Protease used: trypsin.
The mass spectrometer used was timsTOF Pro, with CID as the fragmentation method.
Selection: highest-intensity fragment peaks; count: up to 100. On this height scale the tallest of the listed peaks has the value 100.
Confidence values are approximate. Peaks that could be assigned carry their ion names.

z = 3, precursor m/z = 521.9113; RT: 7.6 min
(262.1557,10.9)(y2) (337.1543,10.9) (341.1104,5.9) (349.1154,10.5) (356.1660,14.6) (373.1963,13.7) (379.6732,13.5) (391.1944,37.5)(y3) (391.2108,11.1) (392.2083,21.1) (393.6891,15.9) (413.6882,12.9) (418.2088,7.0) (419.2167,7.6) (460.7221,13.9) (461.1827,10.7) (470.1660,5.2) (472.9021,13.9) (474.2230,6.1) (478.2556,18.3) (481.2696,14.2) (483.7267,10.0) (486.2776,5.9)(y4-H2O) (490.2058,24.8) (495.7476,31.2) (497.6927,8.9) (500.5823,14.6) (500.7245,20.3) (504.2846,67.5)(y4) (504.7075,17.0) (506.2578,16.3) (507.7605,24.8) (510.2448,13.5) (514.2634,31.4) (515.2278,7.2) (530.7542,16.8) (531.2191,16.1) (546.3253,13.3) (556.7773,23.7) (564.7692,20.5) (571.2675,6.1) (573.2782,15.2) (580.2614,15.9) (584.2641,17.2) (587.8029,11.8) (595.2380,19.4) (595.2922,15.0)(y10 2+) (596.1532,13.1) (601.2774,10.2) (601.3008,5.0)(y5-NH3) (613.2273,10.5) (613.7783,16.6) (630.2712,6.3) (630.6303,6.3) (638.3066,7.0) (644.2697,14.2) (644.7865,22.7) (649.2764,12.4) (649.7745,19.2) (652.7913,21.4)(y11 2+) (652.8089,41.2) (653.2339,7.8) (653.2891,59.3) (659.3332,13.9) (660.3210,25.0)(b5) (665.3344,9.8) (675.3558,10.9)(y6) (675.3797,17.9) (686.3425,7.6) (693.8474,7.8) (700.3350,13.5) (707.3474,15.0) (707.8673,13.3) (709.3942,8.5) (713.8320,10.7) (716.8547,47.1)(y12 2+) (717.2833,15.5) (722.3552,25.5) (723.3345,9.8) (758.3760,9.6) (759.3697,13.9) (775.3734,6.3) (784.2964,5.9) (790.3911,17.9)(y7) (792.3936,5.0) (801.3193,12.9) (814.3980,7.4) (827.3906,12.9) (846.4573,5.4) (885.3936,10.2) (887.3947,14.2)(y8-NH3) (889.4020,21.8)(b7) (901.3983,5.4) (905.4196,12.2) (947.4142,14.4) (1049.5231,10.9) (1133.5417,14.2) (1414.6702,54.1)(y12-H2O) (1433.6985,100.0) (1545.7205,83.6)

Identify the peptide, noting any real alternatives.
MKDRENDGNLESR (99%)

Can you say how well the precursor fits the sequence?
Theoretical m/z = 521.9108, thus error = +0.9 ppm.

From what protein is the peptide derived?
Glycine-rich RNA-binding protein RZ1B (RZ1B, O22703), residues 1 to 13; it is shared, with other genes numbering 1.

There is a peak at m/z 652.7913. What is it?
The peak at m/z 652.7913 comes from y11 2+, that is, the last 11 residues (DRENDGNLESR), charge 2+.